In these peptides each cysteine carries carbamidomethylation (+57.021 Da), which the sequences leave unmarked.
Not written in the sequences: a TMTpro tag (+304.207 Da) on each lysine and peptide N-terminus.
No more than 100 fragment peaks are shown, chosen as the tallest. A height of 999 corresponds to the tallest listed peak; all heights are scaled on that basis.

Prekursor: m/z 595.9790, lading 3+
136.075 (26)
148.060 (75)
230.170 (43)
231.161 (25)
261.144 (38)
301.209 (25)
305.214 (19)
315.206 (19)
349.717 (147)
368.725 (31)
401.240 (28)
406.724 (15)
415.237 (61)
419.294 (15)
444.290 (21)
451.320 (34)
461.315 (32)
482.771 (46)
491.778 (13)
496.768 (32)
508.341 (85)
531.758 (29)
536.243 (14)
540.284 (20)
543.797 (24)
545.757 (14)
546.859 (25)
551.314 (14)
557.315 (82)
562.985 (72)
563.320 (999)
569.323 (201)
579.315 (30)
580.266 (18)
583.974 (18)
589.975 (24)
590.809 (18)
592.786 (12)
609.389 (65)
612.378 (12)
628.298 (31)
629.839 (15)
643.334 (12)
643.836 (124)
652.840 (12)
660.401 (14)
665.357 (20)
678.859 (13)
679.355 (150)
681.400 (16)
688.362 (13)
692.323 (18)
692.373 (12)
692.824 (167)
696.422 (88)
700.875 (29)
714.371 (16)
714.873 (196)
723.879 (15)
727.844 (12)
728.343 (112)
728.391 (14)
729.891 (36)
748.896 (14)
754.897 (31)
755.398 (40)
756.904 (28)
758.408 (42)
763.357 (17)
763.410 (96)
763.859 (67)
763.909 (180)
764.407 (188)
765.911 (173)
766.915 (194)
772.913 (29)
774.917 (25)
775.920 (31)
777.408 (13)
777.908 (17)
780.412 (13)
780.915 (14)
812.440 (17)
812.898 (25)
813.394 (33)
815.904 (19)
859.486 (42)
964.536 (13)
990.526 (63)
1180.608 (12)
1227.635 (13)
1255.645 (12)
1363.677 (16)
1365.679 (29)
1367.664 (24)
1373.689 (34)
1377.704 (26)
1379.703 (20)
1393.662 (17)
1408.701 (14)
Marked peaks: immonium Y 136.075 | b1 2+ 231.161 | whole tag 305.214 | b3 2+ 315.206 | b4-H3PO4 2+ 349.717 | b5-H3PO4 2+ 415.237 | y1 451.320 | b1 461.315 | b6-H3PO4 2+ 496.768 | y2 508.341 | b7-H3PO4 2+ 540.284 | b6 2+ 545.757 | parent-H3PO4 3+ 563.320 | b7-H2O 2+ 580.266 | parent-H2O 3+ 589.975 | b8-H3PO4 2+ 590.809 | y3 609.389 | b3-NH3 612.378 | y4 696.422 | y5 859.486 | y6 990.526 | b8-H3PO4 1180.608 | y9-H3PO4 1227.635
Proposed peptide: RPAS(+79.97)MYSTGK
Reliability: secure
Could also be: -
Mods: phosphorylation on S4
Formula: C62[13C]14H127N16[15N]4O24PS
Theoretical neutral mass: 1784.9142 Da
Mass error: +0.6 ppm
Precursor neutral mass: 1784.915 Da
Stretches of unproven order: P2-A3

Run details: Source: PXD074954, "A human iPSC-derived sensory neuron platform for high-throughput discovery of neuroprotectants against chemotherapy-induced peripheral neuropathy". Taxon: Homo sapiens. Sample conditions: run type: fraction series; extract: Fe-NTA phosphopeptide enrichment; fraction: 17. Digested with trypsin. Spectra were acquired by HCD fragmentation; the instrument was Orbitrap Ascend.